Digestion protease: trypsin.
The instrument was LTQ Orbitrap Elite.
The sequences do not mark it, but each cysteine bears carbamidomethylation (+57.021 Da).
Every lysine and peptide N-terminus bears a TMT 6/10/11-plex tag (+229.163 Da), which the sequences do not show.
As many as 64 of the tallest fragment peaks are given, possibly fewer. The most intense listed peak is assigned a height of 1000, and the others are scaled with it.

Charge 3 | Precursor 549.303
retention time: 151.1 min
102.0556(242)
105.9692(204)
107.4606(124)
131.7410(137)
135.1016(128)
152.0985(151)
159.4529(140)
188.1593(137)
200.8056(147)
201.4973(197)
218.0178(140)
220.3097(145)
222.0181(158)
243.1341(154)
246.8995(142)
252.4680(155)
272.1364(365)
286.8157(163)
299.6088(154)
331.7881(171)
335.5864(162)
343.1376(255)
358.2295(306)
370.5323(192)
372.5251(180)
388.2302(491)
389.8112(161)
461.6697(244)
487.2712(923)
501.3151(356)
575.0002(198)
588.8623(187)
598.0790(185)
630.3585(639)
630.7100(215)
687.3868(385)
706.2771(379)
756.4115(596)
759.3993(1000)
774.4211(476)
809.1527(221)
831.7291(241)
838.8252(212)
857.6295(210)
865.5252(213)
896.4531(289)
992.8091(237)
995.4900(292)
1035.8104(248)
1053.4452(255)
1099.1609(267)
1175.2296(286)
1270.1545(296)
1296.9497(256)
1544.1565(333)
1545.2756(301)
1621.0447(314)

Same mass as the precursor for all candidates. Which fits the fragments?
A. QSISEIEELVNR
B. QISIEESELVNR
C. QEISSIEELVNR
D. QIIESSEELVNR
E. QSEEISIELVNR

Selected: C, QEISSIEELVNR. Tally of matched b and y ions: 6 for A, 4 for B, 8 for C, 5 for D and 4 for E.

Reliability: 99%
Matched peaks:
388.2302	y3
501.3151	y4
630.3585	y5
759.3993	y6
358.2295	b1
487.2712	b2
687.3868	b4
774.4211	b5
272.1364	y2-NH3
756.4115	b5-H2O
102.0556	immonium E